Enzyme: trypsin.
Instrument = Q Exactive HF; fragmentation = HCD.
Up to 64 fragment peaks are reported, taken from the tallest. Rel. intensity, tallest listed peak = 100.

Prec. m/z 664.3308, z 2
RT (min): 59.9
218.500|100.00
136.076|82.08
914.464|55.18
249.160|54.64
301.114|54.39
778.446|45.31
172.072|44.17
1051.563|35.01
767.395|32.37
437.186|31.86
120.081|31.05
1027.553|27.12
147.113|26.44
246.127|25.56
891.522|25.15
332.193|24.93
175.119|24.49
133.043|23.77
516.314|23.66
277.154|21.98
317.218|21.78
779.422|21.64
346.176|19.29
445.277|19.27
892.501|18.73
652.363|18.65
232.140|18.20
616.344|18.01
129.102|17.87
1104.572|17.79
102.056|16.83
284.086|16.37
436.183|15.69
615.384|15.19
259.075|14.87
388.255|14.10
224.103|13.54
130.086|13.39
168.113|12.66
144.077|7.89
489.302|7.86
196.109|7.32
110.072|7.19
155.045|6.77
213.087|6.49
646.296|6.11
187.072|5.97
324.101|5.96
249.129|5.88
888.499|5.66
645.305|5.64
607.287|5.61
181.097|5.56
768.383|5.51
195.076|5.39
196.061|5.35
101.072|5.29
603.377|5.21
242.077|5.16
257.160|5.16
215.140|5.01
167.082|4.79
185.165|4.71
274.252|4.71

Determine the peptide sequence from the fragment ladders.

At charge 2+, a precursor m/z of 664.3308 gives a neutral mass of 1326.647 Da.

y fragments, read from the C-terminus, starting with one water and one proton (19.018):
y1 147.113: +128.095 = K
y3 317.218: +170.105 = a gap that could be A + V, or G + L/I
y4 388.255: +71.037 = A
y5 489.302: +101.047 = T
y6 652.363: +163.061 = Y
y7 767.395: +115.032 = D
y8 914.464: +147.069 = F
y9 1027.553: +113.089 = L/I
Step from the last y ion to MH+: 300.10 = a stretch that the mass alone does not identify

b ions in order from the N-terminus, measured from a proton (1.007):
b2 172.072: +171.065 = a gap that could be G + N
b3 301.114: +129.042 = E

Reading, N- to C-terminus: (171.065 Da)ELFDYTA(170.105 Da)K (unresolved stretches are given as masses). Mass does not tell L from I, so L stands for either.

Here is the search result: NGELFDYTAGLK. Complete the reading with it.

Gap 171.065 -> NG (171.064)
Gap 170.105 -> GL (170.106)
Peptide mass: 1326.646 Da (calculated).

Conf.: 99%
Annotated peaks: 136.076 [Y immonium], 914.464 [y8+], 301.114 [b3+], 172.072 [b2+], 767.395 [y7+], 120.081 [F immonium], 1027.553 [y9+], 147.113 [y1+], 317.218 [y3+], 652.363 [y6+], 129.102 [y1-H2O+], 102.056 [E immonium], 284.086 [b3-NH3+], 388.255 [y4+], 130.086 [y1-NH3+], 144.077 [a2+], 489.302 [y5+], 155.045 [b2-NH3+]
Another precursor seems to contribute: LYC[Carbamidomethyl]IYVAIGQK, 2+, precursor 664.36. Ions: 277.154 [b2+], 332.193 [y3+], 437.186 [b3+], 445.277 [y4+], 516.314 [y5+], 615.384 [y6+], 778.446 [y7+], 1051.563 [y9+]